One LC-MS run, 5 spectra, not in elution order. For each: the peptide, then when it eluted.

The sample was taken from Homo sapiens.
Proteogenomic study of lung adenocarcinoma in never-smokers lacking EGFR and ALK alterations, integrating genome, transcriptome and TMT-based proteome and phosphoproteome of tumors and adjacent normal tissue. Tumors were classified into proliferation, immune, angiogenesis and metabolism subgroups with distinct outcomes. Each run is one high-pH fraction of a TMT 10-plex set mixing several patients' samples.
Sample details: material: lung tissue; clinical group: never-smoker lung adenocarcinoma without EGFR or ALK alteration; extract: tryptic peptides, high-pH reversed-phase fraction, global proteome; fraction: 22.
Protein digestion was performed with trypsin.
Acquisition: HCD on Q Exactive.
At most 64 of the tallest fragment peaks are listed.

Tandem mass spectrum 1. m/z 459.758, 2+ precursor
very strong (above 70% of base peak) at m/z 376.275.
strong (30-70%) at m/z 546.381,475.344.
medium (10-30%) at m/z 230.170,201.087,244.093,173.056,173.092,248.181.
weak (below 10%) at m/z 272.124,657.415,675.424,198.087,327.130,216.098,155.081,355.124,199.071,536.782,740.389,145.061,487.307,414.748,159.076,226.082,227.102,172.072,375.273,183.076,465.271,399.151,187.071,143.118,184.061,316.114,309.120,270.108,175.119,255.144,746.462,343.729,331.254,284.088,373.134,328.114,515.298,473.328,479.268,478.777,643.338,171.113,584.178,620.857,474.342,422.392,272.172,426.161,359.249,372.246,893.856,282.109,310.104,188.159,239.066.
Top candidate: GDAEAVK(+229.16)
Confidence: 0.98
Labelled peaks: y1 = 376.275; y2 = 475.344; y3 = 546.381; y4 = 675.424; y5 = 746.462; b2 = 173.056; b3 = 244.093; b4 = 373.134; y1-NH3 = 359.249; y4-H2O = 657.415; b3-H2O = 226.082; b4-H2O = 355.124; b5-H2O = 426.161; a2 = 145.061; a3 = 216.098; internal-AV-CO = 143.118; internal-DA-CO = 159.076; internal-AV = 171.113; internal-AE-CO = 173.092; internal-AE-H2O = 183.076; internal-DA = 187.071; internal-AE = 201.087; internal-AEA = 272.124; internal-DAE = 316.114; whole tag = 230.170
tR = 75.3 min

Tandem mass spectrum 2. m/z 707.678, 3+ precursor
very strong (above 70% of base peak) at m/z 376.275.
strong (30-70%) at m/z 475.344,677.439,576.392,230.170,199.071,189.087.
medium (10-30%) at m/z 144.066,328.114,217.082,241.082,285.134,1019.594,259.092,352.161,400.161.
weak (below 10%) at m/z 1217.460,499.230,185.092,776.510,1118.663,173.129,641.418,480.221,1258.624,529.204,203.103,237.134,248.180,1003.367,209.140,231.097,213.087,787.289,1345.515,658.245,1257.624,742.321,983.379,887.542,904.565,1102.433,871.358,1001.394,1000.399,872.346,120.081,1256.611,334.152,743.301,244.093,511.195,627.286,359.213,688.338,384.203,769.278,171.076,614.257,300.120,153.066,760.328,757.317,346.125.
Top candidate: DTEEEDFHVDQVTTVK(+229.16)
Confidence: 0.99
Labelled peaks: y1 = 376.275; y2 = 475.344; y3 = 576.392; y4 = 677.439; y5 = 776.510; y6 = 904.565; y7 = 1019.594; y8 = 1118.663; b2 = 217.082; b3 = 346.125; b8 = 1003.367; b9 = 1102.433; b10 = 1217.460; b11 = 1345.515; y6-NH3 = 887.542; b2-H2O = 199.071; b3-H2O = 328.114; a2 = 189.087; internal-TT-H2O = 185.092; internal-TT = 203.103; internal-HV-CO = 209.140; internal-TE-H2O = 213.087; internal-TE = 231.097; internal-HV = 237.134; internal-EE-H2O = 241.082; internal-DQ = 244.093; internal-EE = 259.092; internal-FH = 285.134; internal-HVD = 352.161; internal-FHV = 384.203; internal-DFH = 400.161; internal-HVDQ = 480.221; internal-DFHV = 499.230; internal-EDFH = 529.204; imm F = 120.081; whole tag = 230.170
tR = 130.4 min

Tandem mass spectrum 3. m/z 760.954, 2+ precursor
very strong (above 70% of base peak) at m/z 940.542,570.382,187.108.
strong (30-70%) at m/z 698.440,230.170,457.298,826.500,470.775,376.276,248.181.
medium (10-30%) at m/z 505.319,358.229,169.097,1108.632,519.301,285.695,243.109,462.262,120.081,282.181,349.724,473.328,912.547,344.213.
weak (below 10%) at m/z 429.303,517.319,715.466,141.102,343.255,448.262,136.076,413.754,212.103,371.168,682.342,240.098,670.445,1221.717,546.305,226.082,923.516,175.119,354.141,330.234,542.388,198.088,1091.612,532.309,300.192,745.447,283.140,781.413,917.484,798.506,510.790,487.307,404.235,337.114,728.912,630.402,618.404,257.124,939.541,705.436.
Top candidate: (+229.16)-QVIQQNPALLPA
Confidence: 0.99
Labelled peaks: y2 = 187.108; y3 = 300.192; b1 = 358.229; b2 = 457.298; b3 = 570.382; b4 = 698.440; b5 = 826.500; b6 = 940.542; b8 = 1108.632; b9 = 1221.717; y2-H2O = 169.097; y3-H2O = 282.181; b6-NH3 = 923.516; b8-NH3 = 1091.612; a1 = 330.234; a2 = 429.303; a3 = 542.388; a4 = 670.445; a5 = 798.506; a6 = 912.547; internal-NP = 212.103; internal-QN = 243.109; internal-QQ = 257.124; internal-NPA = 283.140; internal-QQN = 371.168; whole tag = 230.170
tR = 156.6 min

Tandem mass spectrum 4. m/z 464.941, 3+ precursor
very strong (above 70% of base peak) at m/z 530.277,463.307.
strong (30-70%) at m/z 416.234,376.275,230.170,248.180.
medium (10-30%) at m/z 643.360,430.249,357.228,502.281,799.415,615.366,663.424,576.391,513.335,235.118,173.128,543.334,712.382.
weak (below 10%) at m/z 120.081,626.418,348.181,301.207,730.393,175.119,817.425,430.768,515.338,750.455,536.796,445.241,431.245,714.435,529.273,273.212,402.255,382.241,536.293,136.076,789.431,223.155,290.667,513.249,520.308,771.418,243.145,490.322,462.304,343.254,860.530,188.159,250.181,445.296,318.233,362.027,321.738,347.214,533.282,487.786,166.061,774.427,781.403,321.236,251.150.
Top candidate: (+229.16)-AN(+0.98)NLSSLSK(+229.16)
Confidence: 0.98
Labelled peaks: y1 = 376.275; y2 = 463.307; y3 = 576.391; y4 = 663.424; y5 = 750.455; b1 = 301.207; b2 = 416.234; b3 = 530.277; b4 = 643.360; b5 = 730.393; b6 = 817.425; y2-H2O = 445.296; y2-H2O²⁺ = 223.155; b3-NH3 = 513.249; b5-H2O = 712.382; b6-H2O = 799.415; a1 = 273.212; a3 = 502.281; a4 = 615.366; a6 = 789.431; whole tag = 230.170
tR = 123.8 min

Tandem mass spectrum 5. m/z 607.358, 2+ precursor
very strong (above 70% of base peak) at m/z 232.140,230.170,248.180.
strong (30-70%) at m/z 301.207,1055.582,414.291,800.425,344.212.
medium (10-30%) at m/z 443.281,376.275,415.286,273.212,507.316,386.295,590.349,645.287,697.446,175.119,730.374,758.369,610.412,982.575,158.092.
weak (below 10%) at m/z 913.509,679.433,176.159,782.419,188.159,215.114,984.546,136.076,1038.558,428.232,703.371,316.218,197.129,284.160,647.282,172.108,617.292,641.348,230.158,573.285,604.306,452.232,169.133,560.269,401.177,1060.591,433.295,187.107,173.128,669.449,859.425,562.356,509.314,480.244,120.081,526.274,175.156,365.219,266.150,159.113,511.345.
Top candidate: (+229.16)-ALPVSVADGR
Confidence: 0.99
Labelled peaks: y1 = 175.119; y2 = 232.140; y6 = 604.306; y7 = 703.371; y8 = 800.425; y9 = 913.509; b1 = 301.207; b2 = 414.291; b3 = 511.345; b4 = 610.412; b5 = 697.446; b8 = 982.575; y1-NH3 = 158.092; y2-NH3 = 215.114; y4-NH3 = 401.177; y8-H2O = 782.419; b5-H2O = 679.433; a1 = 273.212; a2 = 386.295; a5 = 669.449; internal-VS-CO = 159.113; internal-PV-CO = 169.133; internal-VS = 187.107; internal-PV = 197.129; internal-PVS-H2O = 266.150; internal-PVS = 284.160; whole tag = 230.170
tR = 125.1 min